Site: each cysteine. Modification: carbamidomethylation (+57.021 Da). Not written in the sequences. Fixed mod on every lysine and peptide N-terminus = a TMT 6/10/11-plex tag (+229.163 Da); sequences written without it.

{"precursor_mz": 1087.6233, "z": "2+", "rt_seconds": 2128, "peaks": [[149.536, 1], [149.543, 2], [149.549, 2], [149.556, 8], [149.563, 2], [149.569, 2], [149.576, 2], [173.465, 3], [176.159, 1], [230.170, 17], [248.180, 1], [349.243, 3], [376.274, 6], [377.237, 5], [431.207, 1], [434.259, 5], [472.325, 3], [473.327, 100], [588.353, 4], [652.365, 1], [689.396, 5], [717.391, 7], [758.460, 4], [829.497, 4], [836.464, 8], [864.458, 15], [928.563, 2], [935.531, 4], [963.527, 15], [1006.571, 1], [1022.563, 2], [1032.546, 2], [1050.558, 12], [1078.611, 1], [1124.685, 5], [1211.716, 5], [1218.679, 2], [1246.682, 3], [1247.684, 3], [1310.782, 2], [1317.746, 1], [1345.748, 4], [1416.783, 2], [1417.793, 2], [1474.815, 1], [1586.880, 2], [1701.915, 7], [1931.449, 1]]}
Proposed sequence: FGPWFVSPVVAGLDPK (99%)
Precursor mass error: -1.0 ppm
Intensity explained: 89%
Cleavages seen: 12 of 15
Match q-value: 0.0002
From protein: Proteasome subunit beta (CTHT_0054190, G0SBN3)
Location: 101-116
Neutral mass: 2173.232 Da
Explained peaks:
376.274 → y1 +K
473.327 → y2 +P
588.353 → y3 +D
758.460 → y5 +GL
829.497 → y6 +A
928.563 → y7 +V
1124.685 → y9 +PV
1211.716 → y10 +S
1310.782 → y11 +V
377.237 → b1 +F
434.259 → b2 +G
717.391 → b4 +PW
864.458 → b5 +F
963.527 → b6 +V
1050.558 → b7 +S
1246.682 → b9 +PV
1345.748 → b10 +V
1416.783 → b11 +A
1586.880 → b13 +GL
1701.915 → b14 +D
1032.546 → b7-H2O
349.243 → a1
689.396 → a4
836.464 → a5
935.531 → a6
1022.563 → a7
1218.679 → a9
1317.746 → a10
1078.611 → prec-H2O^2
431.207 → internal-PWF
230.170 → cleaved tag
1247.684 → b9 M+1
1417.793 → b11 M+1

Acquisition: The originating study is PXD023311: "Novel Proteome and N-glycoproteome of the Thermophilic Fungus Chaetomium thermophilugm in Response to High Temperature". Taxon: Thermochaetoides thermophila. Recorded for this sample: strain: CGMCC 3.17990; material: mycelium; medium: CCM medium; time: 3 days growth; temperature: 30, 50 and 55 °C mixed in one TMT set; fraction: 9. Protease: trypsin. Data were collected with HCD fragmentation on Q Exactive Plus.